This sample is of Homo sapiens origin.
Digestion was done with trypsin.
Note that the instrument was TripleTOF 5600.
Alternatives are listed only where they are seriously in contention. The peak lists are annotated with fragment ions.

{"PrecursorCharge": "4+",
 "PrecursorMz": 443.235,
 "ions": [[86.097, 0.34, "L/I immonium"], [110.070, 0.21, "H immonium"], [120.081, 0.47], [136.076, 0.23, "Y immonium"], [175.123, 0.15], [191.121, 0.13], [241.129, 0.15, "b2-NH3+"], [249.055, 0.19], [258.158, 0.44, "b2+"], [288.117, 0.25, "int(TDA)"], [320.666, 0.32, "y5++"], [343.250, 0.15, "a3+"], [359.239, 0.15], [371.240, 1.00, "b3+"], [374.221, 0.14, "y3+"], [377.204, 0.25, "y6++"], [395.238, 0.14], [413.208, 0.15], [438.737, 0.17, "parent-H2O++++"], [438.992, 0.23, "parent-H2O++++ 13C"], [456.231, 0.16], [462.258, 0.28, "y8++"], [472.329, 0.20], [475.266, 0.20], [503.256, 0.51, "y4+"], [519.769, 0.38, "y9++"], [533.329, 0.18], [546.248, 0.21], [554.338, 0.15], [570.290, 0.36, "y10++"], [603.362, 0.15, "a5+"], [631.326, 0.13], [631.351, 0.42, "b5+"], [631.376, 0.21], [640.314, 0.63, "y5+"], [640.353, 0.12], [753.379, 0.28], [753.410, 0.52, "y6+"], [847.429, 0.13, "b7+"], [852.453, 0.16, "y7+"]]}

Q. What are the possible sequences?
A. TRLPYTDAVLHEAQR
Reliability: 99%

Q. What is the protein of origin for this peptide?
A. Cytochrome P450 2S1 (CYP2S1, Q96SQ9), residues 348 to 362.

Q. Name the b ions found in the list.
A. b2, b3, b5 and b7.

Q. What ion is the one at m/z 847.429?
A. m/z 847.429 is due to b7+, that is, the first 7 residues (TRLPYTD), charge 1+.

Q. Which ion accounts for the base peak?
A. m/z: 371.240 | Ion: b3+ | Description: the first 3 residues (TRL), charge 1+